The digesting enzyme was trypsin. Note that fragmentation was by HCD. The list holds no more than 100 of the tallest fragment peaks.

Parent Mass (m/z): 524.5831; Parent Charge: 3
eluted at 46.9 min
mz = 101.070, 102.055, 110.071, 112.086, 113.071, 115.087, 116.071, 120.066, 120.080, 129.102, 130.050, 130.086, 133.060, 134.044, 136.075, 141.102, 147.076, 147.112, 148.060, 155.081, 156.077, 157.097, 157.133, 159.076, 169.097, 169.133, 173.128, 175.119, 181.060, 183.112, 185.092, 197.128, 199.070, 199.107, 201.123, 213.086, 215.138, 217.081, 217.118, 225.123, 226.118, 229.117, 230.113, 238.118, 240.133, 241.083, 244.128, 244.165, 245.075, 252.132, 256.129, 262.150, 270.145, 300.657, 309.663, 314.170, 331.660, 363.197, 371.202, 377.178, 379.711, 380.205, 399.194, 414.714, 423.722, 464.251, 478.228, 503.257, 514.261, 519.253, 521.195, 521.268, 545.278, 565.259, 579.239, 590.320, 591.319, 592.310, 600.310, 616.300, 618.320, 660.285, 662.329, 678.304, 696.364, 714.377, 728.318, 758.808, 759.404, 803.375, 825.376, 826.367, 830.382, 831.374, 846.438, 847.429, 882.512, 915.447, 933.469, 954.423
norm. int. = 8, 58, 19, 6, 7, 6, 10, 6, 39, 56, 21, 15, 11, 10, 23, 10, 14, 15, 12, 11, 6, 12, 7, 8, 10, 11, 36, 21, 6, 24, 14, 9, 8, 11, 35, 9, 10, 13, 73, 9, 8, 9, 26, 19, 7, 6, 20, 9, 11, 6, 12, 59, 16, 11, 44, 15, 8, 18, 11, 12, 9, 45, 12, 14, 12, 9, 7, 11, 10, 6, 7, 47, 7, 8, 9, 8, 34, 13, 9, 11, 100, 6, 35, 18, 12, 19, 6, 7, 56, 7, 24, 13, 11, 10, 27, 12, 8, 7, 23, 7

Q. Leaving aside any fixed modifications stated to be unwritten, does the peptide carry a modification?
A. No.

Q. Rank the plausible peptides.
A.
- VGDKYDFEPGTTSR (confidence 99%)

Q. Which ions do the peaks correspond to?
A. imm E = 102.06, imm R-NH3 = 112.09, imm F = 120.08, a2 = 129.10, imm Y = 136.08, b2 = 157.10, y1 = 175.12, int PGT-H2O = 238.12, a3 = 244.13, y5-H2O++ = 252.13, int PGT = 256.13, y2 = 262.15, y6-H2O++ = 300.66, y6++ = 309.66, y3 = 363.20, y4 = 464.25, y5-H2O = 503.26, y5 = 521.27, b5-H2O = 545.28, y6-H2O = 600.31, y6 = 618.32, b6 = 678.30, y13-NH3++ = 728.32, b7 = 825.38, b8 = 954.42

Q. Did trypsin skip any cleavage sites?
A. The enzyme failed to cut after K4, giving a count of 1.

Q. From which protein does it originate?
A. Recombinase family protein (GXM18_05160, A0ABX6JG49), residues 616 to 629.